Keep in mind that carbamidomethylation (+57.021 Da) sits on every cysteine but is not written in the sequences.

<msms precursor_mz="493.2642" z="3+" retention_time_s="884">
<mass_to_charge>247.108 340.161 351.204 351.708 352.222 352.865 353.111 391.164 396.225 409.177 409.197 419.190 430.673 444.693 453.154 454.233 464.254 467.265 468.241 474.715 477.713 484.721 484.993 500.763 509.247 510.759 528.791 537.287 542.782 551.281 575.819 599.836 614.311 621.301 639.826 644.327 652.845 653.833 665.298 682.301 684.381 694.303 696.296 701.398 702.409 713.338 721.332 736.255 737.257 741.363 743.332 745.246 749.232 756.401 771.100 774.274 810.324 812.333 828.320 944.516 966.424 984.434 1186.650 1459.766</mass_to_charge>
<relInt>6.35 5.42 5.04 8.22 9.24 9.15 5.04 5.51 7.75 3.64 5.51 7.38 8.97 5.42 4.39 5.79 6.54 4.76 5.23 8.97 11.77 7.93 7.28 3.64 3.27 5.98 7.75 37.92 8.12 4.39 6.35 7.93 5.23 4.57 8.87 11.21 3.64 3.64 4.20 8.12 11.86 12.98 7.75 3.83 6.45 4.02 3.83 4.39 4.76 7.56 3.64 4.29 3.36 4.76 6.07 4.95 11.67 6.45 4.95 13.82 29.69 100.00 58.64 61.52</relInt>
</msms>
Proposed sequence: QYIEKDGALERR (prob. 90%)
Monoisotopic mass: 1476.7685 Da; Cleavages seen: 4 of 11; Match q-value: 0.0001; Residues the ladder does not order: Q1-Y2, K5-D6, G7-R12
Assignments:
351.204,y6++
409.197,b7-NH3++
464.254,y8-NH3++
500.763,b9-H2O++
537.287,y9++
644.327,b5-H2O
684.381,y6-NH3
701.398,y6
944.516,y8
1186.650,y10

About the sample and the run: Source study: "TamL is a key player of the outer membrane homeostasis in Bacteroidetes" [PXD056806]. Material from Flavobacterium johnsoniae was analysed. The peptides result from digestion with trypsin. MS used: timsTOF Pro.